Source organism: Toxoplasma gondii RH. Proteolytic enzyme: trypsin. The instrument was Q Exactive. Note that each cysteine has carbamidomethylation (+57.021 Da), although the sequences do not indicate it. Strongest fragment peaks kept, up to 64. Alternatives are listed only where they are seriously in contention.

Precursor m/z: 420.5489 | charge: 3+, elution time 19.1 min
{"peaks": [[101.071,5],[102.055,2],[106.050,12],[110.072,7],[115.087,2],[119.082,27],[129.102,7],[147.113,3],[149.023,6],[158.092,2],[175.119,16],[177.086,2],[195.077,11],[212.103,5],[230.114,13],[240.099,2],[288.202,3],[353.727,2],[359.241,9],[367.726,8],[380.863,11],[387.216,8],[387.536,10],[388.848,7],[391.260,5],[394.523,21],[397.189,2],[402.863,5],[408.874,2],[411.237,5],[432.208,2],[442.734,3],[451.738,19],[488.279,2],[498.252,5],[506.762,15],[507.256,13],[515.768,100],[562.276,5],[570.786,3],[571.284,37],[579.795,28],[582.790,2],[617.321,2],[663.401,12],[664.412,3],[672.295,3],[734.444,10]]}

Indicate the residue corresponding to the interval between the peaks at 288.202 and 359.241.
The two peaks differ by 71.039; this matches alanine (A), residue mass 71.037.

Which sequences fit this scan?
TQQEREEALR
Confidence in the match: very strong
Competing matches: none close

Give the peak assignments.
175.119 y1; 288.202 y2; 359.241 y3; 488.279 y4; 617.321 y5; 387.216 y6^2; 451.738 y7^2; 515.768 y8^2; 579.795 y9^2; 230.114 b2; 158.092 y1-NH3; 442.734 y7-H2O^2; 506.762 y8-H2O^2; 507.256 y8-NH3^2; 570.786 y9-H2O^2; 571.284 y9-NH3^2; 212.103 b2-H2O; 101.071 imm(Q); 102.055 imm(E)

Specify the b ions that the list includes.
b2.

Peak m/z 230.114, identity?
The peak at m/z 230.114 belongs to b2, i.e. the first 2 residues (TQ), charge 1+.